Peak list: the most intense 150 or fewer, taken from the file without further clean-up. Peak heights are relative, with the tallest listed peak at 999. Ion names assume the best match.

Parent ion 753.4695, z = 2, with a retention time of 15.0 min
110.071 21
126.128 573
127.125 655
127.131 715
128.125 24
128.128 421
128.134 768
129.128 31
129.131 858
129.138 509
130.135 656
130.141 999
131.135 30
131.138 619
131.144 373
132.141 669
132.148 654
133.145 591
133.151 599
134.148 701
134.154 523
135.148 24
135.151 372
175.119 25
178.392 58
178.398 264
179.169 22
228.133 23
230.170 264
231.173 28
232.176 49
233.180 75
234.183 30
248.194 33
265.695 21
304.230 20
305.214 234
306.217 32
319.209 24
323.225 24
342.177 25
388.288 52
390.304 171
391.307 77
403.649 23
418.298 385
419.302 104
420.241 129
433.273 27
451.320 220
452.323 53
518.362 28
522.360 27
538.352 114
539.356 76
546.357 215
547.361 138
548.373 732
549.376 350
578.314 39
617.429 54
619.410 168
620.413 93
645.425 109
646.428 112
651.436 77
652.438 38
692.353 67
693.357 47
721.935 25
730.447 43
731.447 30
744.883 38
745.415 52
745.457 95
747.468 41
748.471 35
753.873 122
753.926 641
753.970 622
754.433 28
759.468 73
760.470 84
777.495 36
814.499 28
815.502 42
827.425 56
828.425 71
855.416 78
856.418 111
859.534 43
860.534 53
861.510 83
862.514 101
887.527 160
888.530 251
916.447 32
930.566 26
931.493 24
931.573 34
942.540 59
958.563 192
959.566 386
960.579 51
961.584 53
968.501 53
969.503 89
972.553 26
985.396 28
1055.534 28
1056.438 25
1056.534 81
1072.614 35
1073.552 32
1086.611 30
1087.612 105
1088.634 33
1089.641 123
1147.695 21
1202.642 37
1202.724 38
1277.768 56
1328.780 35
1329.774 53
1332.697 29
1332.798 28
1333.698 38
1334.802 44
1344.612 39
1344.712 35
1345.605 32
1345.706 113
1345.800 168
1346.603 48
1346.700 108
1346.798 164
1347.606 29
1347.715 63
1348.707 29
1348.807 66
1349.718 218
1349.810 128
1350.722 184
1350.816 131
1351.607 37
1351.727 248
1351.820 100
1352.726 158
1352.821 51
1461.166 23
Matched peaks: 451.320: y1 +K[TMTpro], 548.373: y2 +P, 619.410: y3 +A, 747.468: y4 +Q, 861.510: y5 +N, 1088.634: y7 +QV, 418.298: b1 +[TMTpro]-I, 546.357: b2 +Q, 645.425: b3 +V, 759.468: b4 +N, 887.527: b5 +Q, 958.563: b6 +A, 730.447: y4-NH3, 390.304: a1, 518.362: a2, 617.429: a3, 859.534: a5, 930.566: a6, 342.177: QVN internal, 305.214: cleaved tag, 126.128: tag reporter, 127.125: tag reporter, 127.131: tag reporter, 128.125: tag reporter, 128.128: tag reporter, 128.134: tag reporter, 129.128: tag reporter, 129.131: tag reporter, 129.138: tag reporter, 130.135: tag reporter, 130.141: tag reporter, 131.135: tag reporter, 131.138: tag reporter, 131.144: tag reporter, 132.141: tag reporter, 132.148: tag reporter, 133.145: tag reporter, 133.151: tag reporter, 134.148: tag reporter, 134.154: tag reporter, 135.148: tag reporter, 135.151: tag reporter, 306.217: cleaved tag isotope, 391.307: a1 isotope, 419.302: b1 isotope, 452.323: y1 isotope, 547.361: b2 isotope, 549.376: y2 isotope, 620.413: y3 isotope, 731.447: y4-NH3 isotope, 748.471: y4 isotope
Peptide: [TMTpro]-IQVNQAPK[TMTpro]
How sure: 0.99
PTMs: a TMTpro tag on the N-terminus and a TMTpro tag on K8
Elemental formula: C55[13C]14H118N14[15N]4O18
Calculated mass: 1504.9223 Da
Intensity explained: 65%
Bonds covered: 7 of 7
Precursor neutral mass: 1504.924 Da
Order taken from the database: none

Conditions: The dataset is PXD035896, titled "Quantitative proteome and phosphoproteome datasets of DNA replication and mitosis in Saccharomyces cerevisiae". The sample was prepared from Saccharomyces cerevisiae. The sample: strain: W303; material: cells; genotype: wild type; medium: YEPD (yeast extract, peptone, glucose); method: TMT isobaric labelling. The digestion used trypsin. The data were collected using HCD fragmentation.